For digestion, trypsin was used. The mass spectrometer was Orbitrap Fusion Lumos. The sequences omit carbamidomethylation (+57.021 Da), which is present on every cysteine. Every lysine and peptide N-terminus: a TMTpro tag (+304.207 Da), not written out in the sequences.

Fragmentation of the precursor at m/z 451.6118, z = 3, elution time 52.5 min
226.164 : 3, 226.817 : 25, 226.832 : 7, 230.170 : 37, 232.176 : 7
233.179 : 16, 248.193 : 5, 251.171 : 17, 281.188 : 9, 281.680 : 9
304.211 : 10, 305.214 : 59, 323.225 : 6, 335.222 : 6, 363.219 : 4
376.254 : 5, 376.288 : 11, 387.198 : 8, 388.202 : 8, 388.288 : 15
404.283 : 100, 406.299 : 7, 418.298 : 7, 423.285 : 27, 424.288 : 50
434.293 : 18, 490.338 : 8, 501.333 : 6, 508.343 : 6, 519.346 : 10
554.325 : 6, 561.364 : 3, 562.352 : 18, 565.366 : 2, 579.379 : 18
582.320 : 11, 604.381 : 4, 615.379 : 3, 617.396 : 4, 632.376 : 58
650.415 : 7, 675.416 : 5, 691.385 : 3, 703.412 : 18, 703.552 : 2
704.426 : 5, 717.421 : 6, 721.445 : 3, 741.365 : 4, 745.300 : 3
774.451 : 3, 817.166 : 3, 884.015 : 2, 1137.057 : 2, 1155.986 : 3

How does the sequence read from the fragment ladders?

A precursor at m/z 451.6118 with charge 3+ means a neutral mass of 1351.814 Da.

y ladder, starting at 19.018 for water plus a proton, read from the C-terminus:
y2 579.379: +560.361 = possibly K(+304.21) + Q (order not shown)
y3 650.415: +71.036 = A
y4 721.445: +71.030 = A
From the final y ion to the full peptide (MH+): 631.38 = a gap, left open

b series, reading in from the N-terminus, initial value a proton (1.007):
b1 404.283: +403.276 = V with the terminal +304.21
b2 501.333: +97.050 = P
b3 632.376: +131.043 = M
b4 703.412: +71.036 = A
b5 774.451: +71.039 = A
From: last b ion; to: whole peptide (MH+ - H2O); difference: 560.36 = possibly K(+304.21) + Q (order not shown)

From these steps alone: VPMAA<gap 560.361>.

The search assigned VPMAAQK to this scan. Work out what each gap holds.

Gap 560.361 -> QK(+304.21) (560.361)
Total: 1351.814 Da calculated, 1351.814 Da from the precursor.

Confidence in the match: secure
Peak identities: 404.283 -> b1; 305.214 -> whole tag; 632.376 -> b3; 703.412 -> b4; 434.293 -> y1-NH3; 579.379 -> y2; 562.352 -> y2-NH3; 376.288 -> a1; 281.680 -> y2-NH3++; 650.415 -> y3; 501.333 -> b2; 675.416 -> a4; 704.426 -> y4-NH3; 604.381 -> a3; 226.164 -> y1++; 721.445 -> y4; 561.364 -> y2-H2O; 774.451 -> b5